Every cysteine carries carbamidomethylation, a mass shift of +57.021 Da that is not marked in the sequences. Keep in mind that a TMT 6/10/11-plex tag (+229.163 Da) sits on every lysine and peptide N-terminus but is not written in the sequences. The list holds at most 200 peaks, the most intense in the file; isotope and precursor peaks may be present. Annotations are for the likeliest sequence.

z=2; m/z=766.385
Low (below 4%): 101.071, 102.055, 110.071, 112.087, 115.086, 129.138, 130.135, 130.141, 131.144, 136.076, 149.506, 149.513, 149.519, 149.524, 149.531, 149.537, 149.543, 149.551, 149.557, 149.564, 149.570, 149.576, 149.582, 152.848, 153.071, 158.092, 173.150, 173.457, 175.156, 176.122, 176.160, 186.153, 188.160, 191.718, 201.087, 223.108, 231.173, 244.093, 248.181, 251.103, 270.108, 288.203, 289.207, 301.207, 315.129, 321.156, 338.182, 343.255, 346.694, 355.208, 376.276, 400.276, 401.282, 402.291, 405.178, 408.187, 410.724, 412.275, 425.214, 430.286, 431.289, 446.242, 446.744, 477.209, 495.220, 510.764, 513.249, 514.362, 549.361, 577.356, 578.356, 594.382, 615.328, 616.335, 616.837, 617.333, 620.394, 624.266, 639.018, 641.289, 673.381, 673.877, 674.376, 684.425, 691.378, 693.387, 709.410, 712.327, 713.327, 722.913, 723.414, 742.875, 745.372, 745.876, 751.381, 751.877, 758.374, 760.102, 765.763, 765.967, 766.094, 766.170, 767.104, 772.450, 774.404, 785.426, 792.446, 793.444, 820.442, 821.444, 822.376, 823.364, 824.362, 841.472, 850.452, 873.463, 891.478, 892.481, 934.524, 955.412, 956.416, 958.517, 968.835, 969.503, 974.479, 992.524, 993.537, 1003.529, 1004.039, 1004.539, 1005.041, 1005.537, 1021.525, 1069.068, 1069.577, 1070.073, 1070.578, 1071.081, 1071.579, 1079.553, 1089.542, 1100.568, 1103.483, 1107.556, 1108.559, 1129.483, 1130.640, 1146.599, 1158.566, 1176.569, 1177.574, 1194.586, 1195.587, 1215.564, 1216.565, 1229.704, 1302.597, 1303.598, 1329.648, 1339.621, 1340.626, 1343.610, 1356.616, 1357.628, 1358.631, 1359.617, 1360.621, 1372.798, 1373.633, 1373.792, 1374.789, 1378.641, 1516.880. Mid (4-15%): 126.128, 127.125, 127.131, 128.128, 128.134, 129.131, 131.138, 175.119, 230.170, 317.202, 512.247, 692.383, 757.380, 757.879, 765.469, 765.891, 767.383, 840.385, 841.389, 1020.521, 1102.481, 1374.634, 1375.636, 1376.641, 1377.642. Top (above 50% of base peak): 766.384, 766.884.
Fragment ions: 175.119 y1 +R, 338.182 y2 +Y, 425.214 y3 +S, 512.247 y4 +S, 641.289 y5 +E, 712.327 y6 +A, 840.385 y7 +Q, 955.412 y8 +D, 1102.481 y9 +F, 1215.564 y10 +L, 317.202 b1 +S, 430.286 b2 +L, 577.356 b3 +F, 692.383 b4 +D, 820.442 b5 +Q, 891.478 b6 +A, 1020.521 b7 +E, 1107.556 b8 +S, 1194.586 b9 +S, 158.092 y1-NH3, 321.156 y2-NH3, 408.187 y3-NH3, 495.220 y4-NH3, 624.266 y5-NH3, 822.376 y7-H2O, 823.364 y7-NH3, 412.275 b2-H2O, 674.376 b4-H2O, 873.463 b6-H2O, 1089.542 b8-H2O, 1176.569 b9-H2O, 402.291 a2, 549.361 a3, 792.446 a5, 992.524 a7, 1079.553 a8, 757.380 prec-H2O 2+, 766.384 prec 2+, 201.087 internal-AE, 223.108 internal-SY-CO, 244.093 internal-DQ, 251.103 internal-SY, 315.129 internal-DQA, 101.071 imm Q, 102.055 imm E, 112.087 imm R-NH3, 136.076 imm Y, 230.170 tag ion, 126.128 tag reporter, 127.125 tag reporter, 127.131 tag reporter, 128.128 tag reporter, 128.134 tag reporter, 129.131 tag reporter, 129.138 tag reporter, 130.135 tag reporter, 130.141 tag reporter, 131.138 tag reporter, 131.144 tag reporter, 176.122 y1 13C, 231.173 tag ion 13C, 431.289 b2 13C, 513.249 y4 13C, 578.356 b3 13C, 693.387 b4 13C, 713.327 y6 13C, 757.879 prec-H2O 2+ 13C, 758.374 prec-H2O 2+ 13C2, 766.884 prec 2+ 13C, 767.383 prec 2+ 13C2, 793.444 a5 13C, 821.444 b5 13C, 824.362 y7-NH3 13C, 841.389 y7 13C, 892.481 b6 13C, 956.416 y8 13C, 1021.525 b7 13C, 1103.483 y9 13C, 1108.559 b8 13C, 1177.574 b9-H2O 13C, 1195.587 b9 13C, 1216.565 y10 13C
Top candidate: SLFDQAESSYR [confident, 99%]
Mods: only the fixed ones | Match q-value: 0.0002 | Species: Homo sapiens | Measured neutral mass: 1530.755 Da | Residues whose order the peaks leave open: none

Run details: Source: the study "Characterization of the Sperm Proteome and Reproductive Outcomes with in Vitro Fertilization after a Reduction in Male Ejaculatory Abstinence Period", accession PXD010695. Material from Homo sapiens was analysed. Recorded for this sample: material: sperm from semen; clinical group: normal. Digestion: trypsin. The mass spectrometer used was Orbitrap Fusion, with HCD as the fragmentation method.